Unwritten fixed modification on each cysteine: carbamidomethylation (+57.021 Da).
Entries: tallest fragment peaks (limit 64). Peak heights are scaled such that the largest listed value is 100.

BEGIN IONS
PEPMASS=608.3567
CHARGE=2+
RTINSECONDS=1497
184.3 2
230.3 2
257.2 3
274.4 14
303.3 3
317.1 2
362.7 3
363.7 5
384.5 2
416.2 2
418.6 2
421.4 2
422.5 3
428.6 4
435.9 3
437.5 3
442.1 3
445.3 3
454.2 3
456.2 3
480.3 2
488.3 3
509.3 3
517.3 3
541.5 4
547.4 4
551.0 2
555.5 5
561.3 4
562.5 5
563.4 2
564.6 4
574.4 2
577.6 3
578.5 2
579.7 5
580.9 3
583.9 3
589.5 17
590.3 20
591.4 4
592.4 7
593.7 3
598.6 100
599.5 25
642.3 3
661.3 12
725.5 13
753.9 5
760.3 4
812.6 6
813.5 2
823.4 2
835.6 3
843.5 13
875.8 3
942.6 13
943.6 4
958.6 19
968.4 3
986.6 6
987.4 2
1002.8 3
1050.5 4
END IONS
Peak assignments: 274.4 = y2; 661.3 = y6; 760.3 = y7; 986.6 = y9; 230.3 = b2; 555.5 = b5; 942.6 = b9; 943.6 = b9 iso1
Candidates:
  TKLLVGTNDVR [98%]
Bonds covered: 4 of 10
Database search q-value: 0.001

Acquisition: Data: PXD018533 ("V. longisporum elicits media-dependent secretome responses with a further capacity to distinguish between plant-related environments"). Taxon: Verticillium longisporum. Experimental condition: strain: Vl43; material: culture supernatant (exoproteome); medium: simulated xylem medium; time: 4 days in test medium after 4 days pre-culture. Cleaved with trypsin. Fragment spectra were generated by CID and measured on LTQ Orbitrap Velos. Fragment tolerance: 0.5 m/z.